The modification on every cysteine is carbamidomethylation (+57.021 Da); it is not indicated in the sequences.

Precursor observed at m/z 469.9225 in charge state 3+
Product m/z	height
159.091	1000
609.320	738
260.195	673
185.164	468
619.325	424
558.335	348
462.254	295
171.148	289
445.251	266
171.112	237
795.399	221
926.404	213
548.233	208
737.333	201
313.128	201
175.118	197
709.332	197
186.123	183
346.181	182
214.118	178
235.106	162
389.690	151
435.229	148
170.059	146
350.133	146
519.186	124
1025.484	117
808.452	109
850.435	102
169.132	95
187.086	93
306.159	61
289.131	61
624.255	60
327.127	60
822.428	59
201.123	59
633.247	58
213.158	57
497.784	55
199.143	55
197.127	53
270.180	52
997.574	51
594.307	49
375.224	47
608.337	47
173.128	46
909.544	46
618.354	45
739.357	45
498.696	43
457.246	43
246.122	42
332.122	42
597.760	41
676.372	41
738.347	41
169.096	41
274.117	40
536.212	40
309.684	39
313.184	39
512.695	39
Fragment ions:
ion	m/z
y1	175.118
y3	346.181
y4	445.251
y5	558.335
y12^2	619.325
b2	171.112
b7	624.255
b8	737.333
b9	850.435
a9	822.428
Peptide call: GLGADSTLILVNGR plus a sodium ion in place of a proton (+21.982 Da), site not determined
Confidence in the match: 90%
Alternatives: none found

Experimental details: Digestion protease: trypsin. These spectra were measured on Q Exactive.